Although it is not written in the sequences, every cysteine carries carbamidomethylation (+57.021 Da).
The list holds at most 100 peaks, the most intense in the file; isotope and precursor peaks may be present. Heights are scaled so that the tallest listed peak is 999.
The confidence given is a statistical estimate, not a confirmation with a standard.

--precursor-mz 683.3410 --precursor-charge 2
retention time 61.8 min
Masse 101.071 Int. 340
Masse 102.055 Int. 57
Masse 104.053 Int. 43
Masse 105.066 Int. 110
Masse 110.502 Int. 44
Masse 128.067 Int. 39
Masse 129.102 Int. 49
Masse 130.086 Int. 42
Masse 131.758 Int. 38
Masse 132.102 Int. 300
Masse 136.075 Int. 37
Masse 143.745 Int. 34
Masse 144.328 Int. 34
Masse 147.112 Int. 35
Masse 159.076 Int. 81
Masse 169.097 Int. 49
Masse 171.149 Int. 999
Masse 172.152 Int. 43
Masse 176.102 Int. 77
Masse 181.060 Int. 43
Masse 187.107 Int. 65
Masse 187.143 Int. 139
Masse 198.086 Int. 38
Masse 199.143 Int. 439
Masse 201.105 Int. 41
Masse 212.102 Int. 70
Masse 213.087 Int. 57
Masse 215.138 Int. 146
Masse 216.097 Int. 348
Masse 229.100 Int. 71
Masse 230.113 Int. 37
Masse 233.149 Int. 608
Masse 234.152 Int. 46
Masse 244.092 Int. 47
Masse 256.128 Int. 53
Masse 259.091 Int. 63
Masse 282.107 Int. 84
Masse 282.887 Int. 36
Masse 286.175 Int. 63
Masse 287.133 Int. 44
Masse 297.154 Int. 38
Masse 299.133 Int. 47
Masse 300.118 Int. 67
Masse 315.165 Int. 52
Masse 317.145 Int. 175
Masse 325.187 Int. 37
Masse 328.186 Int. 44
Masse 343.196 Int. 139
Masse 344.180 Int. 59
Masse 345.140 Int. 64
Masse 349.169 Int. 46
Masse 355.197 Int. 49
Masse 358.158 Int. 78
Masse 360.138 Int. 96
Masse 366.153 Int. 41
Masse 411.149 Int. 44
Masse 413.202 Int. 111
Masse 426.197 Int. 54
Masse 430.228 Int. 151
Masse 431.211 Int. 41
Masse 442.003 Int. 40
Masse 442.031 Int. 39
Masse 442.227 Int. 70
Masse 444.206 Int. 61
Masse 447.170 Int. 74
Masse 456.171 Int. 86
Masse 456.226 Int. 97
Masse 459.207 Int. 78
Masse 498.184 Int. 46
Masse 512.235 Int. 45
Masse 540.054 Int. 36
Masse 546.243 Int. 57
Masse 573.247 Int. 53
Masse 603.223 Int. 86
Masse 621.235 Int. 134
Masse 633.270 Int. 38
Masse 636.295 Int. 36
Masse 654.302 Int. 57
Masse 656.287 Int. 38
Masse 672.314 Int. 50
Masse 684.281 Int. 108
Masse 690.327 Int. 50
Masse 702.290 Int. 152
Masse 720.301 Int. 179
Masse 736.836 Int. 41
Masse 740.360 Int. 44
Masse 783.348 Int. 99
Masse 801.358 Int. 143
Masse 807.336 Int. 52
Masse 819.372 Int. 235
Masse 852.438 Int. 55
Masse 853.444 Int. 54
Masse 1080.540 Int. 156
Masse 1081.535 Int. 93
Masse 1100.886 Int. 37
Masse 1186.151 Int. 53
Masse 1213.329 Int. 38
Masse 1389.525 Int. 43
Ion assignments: 101.07 -> immonium Q, 102.06 -> immonium E, 132.10 -> y1, 171.15 -> a2, 172.15 -> a2 isotope, 199.14 -> b2, 215.14 -> y2-H2O, 233.15 -> y2, 234.15 -> y2 isotope, 286.18 -> b3, 297.15 -> internal VSQ-H2O, 299.13 -> internal SQT-H2O, 315.17 -> internal VSQ, 317.15 -> internal SQT, 343.20 -> y3-H2O, 344.18 -> y3-NH3, 355.20 -> b4-H2O, 358.16 -> internal EEV, 360.14 -> internal TEE, 430.23 -> y4-H2O, 431.21 -> y4-NH3, 442.23 -> b5-H2O, 444.21 -> internal EVSQ, 447.17 -> internal STEE, 459.21 -> internal TEEV, 672.31 -> b7-H2O, 690.33 -> b7, 801.36 -> b8-H2O, 819.37 -> b8
Likeliest peptide: VVSSSTEEVSQTL (prob. 0.99)
Mods: none
Chemical formula: C56H96N14O25
Precursor error: +0.3 ppm
Share of listed intensity explained: 51%
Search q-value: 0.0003
Source protein: Keratin, type I cytoskeletal 13-like (LOC115575999, A0A671WEC4)
Measured neutral mass: 1364.667 Da
Stretches of unproven order: S4-E7, V9-Q11

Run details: Sample organism: Sparus aurata. Gilthead seabream were exposed to mild and more intense levels of different stressors (overcrowding, repeated net-handling, hypoxia) in triplicate tanks, with four fish per tank sampled. Skin mucus proteomes were profiled by shotgun proteomics to find minimally invasive stress biomarkers and stress-related pathway changes. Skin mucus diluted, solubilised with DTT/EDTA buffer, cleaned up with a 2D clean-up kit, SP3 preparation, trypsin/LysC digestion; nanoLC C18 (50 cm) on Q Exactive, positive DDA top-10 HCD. Recorded for this sample: material: skin mucus; treatment: hypoxia. Protease: trypsin. Instrument: Q Exactive.